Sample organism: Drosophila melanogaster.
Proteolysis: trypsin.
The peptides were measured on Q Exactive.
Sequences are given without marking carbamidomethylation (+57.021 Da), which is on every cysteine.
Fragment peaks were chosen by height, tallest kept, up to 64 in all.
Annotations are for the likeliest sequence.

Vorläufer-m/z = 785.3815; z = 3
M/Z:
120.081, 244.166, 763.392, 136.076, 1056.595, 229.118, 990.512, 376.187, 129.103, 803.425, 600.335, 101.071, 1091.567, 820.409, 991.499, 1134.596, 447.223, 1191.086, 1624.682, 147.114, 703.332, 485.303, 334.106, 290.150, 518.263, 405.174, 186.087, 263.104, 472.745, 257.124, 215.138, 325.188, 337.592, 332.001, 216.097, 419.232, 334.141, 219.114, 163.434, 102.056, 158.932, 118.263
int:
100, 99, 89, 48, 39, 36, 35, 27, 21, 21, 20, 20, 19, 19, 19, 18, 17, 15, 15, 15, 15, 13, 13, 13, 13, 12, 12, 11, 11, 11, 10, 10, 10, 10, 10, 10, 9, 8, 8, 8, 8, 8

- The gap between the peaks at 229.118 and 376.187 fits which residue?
  The interval measures 147.069 and matches phenylalanine (F), residue mass 147.068.

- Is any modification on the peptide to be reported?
  Yes, it bears oxidation on M11.

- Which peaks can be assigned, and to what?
  147.114,y1 +K
244.166,y2 +P
485.303,y4 +LQ
600.335,y5 +D
763.392,y6 +Y
990.512,y8 +NL
1091.567,y9 +T
229.118,b2 +LD
376.187,b3 +F
447.223,b4 +A
518.263,b5 +A
703.332,b7 +GQ
129.103,y1-18
186.087,int GQ
216.097,int TN
219.114,int FA
257.124,int AGQ
263.104,int DF
290.150,int FAA
334.106,int GEM[Oxidation]
334.141,int DFA
405.174,int DFAA
101.071,Imm-Q
102.056,Imm-E
120.081,Imm-F
136.076,Imm-Y

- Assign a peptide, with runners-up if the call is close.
  1. LDFAAGQVGEM[Oxidation]QTNLYDLQPK	0.99

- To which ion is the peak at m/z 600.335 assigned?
  For m/z 600.335, the assignment is y5: the last 5 residues (DLQPK), charge 1+.

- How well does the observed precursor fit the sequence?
  The theoretical m/z is 785.3826, which gives an error of -1.4 ppm.

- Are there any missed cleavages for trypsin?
  The peptide contains none.

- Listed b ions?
  b2, b3, b4, b5 and b7.